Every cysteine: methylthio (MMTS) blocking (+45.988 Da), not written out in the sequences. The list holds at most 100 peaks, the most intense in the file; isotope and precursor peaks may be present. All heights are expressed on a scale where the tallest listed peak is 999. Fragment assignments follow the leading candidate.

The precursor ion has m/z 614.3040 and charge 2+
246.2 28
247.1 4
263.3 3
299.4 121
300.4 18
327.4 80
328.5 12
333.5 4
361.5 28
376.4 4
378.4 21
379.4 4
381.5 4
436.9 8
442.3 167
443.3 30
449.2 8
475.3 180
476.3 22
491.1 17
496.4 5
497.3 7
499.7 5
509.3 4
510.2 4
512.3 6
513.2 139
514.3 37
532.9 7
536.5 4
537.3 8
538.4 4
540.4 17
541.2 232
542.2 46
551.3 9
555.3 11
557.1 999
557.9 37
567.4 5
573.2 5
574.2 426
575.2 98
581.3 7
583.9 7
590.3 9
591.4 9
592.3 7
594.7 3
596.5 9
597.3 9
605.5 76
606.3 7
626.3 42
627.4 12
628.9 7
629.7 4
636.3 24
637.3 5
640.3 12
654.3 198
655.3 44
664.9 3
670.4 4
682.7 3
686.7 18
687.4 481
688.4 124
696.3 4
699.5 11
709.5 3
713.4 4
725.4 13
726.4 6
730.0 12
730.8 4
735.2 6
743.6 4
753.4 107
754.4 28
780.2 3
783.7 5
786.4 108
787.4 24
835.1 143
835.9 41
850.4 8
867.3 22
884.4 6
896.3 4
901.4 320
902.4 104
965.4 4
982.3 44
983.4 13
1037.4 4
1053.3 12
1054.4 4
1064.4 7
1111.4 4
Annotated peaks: 246.2 [y2], 442.3 [y8-H2O^2+ or b3], 475.3 [y4], 476.3 [y4 iso1], 513.2 [a4], 541.2 [b4], 542.2 [b4 iso1], 557.1 [y5-NH3], 557.9 [y5-NH3 iso1], 574.2 [y5], 575.2 [y5 iso1], 626.3 [a5], 636.3 [b5-H2O], 637.3 [b5-H2O iso1], 654.3 [b5], 655.3 [b5 iso1], 687.4 [y6], 688.4 [y6 iso1], 753.4 [b6], 754.4 [b6 iso1], 786.4 [y7], 787.4 [y7 iso1], 867.3 [b7], 901.4 [y8], 902.4 [y8 iso1], 982.3 [b8], 983.4 [b8 iso1]
Assignment: YYDVIVNDAR - near certain, 99%
Elemental formula: C55H82N14O18
Precursor mass error: +0.2 ppm
Share of listed intensity explained: 80%
Bonds covered: 7 of 9
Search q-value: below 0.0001
Precursor neutral mass: 1226.593 Da
Order not shown by the fragments: A9-R10

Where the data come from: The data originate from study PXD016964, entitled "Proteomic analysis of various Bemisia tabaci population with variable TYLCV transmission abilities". The sample comes from Bemisia tabaci. Sample conditions: material: whole adult insects; medium: cotton seedlings. Cleavage enzyme: trypsin. Spectrometer: LTQ Orbitrap Velos. The fragment scans are low resolution (about ±0.5 m/z).